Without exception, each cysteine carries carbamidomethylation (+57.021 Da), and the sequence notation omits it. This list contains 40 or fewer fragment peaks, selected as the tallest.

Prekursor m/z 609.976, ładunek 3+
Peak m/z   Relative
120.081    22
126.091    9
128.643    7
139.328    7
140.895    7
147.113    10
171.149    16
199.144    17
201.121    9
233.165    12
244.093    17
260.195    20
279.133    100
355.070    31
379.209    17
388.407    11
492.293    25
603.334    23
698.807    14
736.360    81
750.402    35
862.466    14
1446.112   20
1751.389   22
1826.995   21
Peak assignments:
147.11: y1+ +K
260.20: y2+ +L
603.33: y5+ +IDD
750.40: y6+ +F
379.21: b4+
492.29: b5+ +L
736.36: b7+ +ED
244.09: int. DQ
120.08: F immonium
Candidates, best first: {"HGIALEDVDQFIDDLK": "90%"}
Modified residues: none; Chemical formula: C81H126N20O28; Monoisotopic mass: 1826.9050 Da; Share of listed intensity explained: 44%; Bonds covered: 7 of 15; Order not shown by the fragments: H1-A4, E6-D7, V8-Q10, I12-D14

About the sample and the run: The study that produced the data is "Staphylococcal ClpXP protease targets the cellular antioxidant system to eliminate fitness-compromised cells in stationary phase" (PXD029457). The sample material stems from Staphylococcus aureus. The protease here was trypsin. Instrument: Orbitrap Fusion Lumos.